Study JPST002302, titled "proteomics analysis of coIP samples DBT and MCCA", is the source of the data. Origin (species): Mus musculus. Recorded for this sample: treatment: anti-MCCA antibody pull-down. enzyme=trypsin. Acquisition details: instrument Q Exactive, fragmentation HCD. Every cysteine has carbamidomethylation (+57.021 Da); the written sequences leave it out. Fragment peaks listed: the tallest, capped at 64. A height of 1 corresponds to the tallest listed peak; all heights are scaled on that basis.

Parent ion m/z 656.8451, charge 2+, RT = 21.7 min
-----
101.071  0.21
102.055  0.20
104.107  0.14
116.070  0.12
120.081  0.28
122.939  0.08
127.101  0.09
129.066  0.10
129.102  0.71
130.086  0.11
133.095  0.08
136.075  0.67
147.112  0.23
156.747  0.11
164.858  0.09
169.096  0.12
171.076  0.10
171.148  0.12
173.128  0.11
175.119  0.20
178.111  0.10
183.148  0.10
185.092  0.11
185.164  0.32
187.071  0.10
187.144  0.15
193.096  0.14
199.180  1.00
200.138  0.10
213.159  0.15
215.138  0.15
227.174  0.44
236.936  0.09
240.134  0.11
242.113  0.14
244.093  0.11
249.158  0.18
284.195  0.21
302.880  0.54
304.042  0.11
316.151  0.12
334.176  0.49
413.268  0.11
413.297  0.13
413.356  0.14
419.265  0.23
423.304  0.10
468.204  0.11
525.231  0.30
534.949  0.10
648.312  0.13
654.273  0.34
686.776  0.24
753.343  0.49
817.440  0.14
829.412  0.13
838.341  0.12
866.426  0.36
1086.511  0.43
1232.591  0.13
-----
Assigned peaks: 101.071 -> imm Q; 102.055 -> imm E; 129.102 -> y(1)-H2O; 130.086 -> y(1)-NH3; 136.075 -> imm Y; 147.112 -> y(1); 199.180 -> a(2); 227.174 -> b(2); 284.195 -> b(3); 334.176 -> internal-LGY; 525.231 -> y(4); 654.273 -> y(5); 753.343 -> y(6); 866.426 -> y(7); 1086.511 -> y(9)
Candidates, best first:
#1 ILGYIVEM(diox)QSK (confidence 90%)
Calculated mass: 1311.6744 Da | Share of listed intensity explained: 49% | Bond coverage: 7 of 10 | Protein match: Titin (Ttn, A2ASS6) | Location: 23869-23879 | Residues the ladder does not order: M8-S10